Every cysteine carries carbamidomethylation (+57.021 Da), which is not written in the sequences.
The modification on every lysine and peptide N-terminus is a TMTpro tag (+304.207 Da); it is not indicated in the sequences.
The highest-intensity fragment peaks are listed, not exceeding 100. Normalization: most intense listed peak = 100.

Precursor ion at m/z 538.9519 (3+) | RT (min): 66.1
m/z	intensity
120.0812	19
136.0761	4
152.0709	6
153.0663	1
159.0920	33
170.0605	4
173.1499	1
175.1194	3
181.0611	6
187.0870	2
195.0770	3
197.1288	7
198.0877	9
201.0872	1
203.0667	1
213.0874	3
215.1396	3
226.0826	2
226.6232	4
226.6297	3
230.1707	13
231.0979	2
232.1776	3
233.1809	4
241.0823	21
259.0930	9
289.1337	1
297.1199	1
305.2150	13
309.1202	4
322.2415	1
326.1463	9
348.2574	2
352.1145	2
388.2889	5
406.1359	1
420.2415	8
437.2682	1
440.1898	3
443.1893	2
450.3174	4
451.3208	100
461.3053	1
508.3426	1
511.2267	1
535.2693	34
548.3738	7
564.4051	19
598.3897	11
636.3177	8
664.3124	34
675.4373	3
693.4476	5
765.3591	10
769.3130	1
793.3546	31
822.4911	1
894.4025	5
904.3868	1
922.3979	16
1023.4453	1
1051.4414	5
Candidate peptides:
  DDEEEELK, 99%
Formula: C56[13C]14H113N11[15N]4O27; Calculated monoisotopic mass: 1613.8281 Da; Precursor error: +3.5 ppm; Share of listed intensity explained: 63%; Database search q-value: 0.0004; Taxon: Rattus norvegicus
Annotated peaks:
- int EE-CO, 231.10
- int EE-H2O, 241.08
- int EE, 259.09
- whole tag, 305.22
- b1+, 420.24
- y1+, 451.32
- b2+, 535.27
- y2+, 564.41
- a3+, 636.32
- b3+, 664.31
- y3-H2O+, 675.44
- y3+, 693.45
- a4+, 765.36
- b4+, 793.35
- y4+, 822.49
- a5+, 894.40
- b5-H2O+, 904.39
- b5+, 922.40
- a6+, 1023.45
- b6+, 1051.44

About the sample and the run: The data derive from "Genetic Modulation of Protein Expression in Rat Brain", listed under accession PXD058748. The sample was sourced from Rattus norvegicus. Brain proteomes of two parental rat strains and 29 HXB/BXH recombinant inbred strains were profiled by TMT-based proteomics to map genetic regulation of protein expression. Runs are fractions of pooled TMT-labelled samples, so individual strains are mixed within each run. Experimental condition: material: whole brain. For digestion, trypsin was used. Mass spectrometer Orbitrap Fusion, fragmentation HCD.